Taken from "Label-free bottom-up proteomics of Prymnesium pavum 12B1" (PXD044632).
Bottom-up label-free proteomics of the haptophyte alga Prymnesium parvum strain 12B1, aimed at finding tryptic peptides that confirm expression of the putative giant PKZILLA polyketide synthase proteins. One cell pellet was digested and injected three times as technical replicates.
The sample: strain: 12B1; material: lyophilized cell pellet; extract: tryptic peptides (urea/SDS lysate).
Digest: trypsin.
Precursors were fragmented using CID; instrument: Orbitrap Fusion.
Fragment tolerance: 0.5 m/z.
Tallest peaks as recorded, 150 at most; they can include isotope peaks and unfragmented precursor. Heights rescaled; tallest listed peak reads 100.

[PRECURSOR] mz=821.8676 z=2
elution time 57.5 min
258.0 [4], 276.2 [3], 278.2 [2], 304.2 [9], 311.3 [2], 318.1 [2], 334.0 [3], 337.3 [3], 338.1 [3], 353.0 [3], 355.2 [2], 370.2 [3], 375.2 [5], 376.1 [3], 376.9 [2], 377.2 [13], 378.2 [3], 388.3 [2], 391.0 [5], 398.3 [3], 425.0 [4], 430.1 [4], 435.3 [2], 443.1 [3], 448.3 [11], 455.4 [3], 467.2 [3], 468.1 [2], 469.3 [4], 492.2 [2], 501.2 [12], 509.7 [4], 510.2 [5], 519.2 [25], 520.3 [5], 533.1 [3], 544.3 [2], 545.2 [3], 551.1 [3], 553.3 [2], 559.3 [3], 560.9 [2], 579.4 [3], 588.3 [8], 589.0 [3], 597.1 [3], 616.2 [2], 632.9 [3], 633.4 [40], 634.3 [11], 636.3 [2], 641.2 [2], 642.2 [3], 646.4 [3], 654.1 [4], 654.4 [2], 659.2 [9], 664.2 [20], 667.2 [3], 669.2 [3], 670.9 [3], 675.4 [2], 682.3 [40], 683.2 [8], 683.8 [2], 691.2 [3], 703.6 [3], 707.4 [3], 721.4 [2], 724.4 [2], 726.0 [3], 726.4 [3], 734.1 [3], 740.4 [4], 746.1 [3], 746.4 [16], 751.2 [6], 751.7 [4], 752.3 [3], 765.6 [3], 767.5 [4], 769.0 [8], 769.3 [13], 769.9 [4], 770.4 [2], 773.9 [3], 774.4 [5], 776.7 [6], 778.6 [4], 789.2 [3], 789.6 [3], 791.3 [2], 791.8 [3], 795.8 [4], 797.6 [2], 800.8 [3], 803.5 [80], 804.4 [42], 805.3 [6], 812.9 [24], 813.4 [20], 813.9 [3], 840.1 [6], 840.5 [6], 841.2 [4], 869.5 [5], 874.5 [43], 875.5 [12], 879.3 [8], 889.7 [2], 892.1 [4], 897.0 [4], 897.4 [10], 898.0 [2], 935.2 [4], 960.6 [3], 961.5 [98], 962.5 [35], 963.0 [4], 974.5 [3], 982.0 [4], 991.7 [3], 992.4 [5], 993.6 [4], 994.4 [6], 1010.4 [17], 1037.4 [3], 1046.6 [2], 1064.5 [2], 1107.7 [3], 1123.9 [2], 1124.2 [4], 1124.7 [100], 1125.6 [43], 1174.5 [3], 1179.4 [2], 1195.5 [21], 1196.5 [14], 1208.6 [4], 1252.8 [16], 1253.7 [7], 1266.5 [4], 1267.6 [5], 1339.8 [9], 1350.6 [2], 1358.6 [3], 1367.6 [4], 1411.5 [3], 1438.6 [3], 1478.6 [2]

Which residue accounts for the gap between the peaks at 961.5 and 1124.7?
A difference of 163.2 is observed; it matches tyrosine (Y), residue mass 163.1.

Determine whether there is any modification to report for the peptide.
No, none.

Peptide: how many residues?
Number of residues: 17.

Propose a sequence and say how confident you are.
MGDSGAYSAGINAATEK
Match probability: 0.99
Other candidates: none in contention

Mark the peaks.
b3+	304.2
y3+	377.2
y3+ M+1	378.2
b5-H2O+	430.1
y4+ or b5+	448.3
b6-H2O+	501.2
b6+ or y5+	519.2
y6+	633.4
y6+ M+1	634.3
a7+	654.4
b7-H2O+	664.2
b7+	682.3
b7+ M+1	683.2
y7+	746.4
b8+	769.3
y8+	803.5
y8+ M+1	804.4
p-H2O++	812.9
b9+	840.5
y9+	874.5
y9+ M+1	875.5
b10+	897.4
y10+	961.5
y10+ M+1	962.5
b11-H2O+	992.4
b11+	1010.4
y11+	1124.7
y11+ M+1	1125.6
b13+ or y12+	1195.5
y13+	1252.8
y13+ M+1	1253.7
b14+	1266.5
y14+	1339.8
b15-NH3+	1350.6
b15+	1367.6

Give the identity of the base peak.
The ion at m/z 1124.7 is y11+, corresponding to the last 11 residues (YSAGINAATEK), charge 1+.

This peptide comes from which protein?
V-type proton ATPase subunit G (AB1Y20_000924, A0AB34K674), residues 87 to 103.

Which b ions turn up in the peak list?
b3, b7, b8, b9, b10, b11, b14 and b15.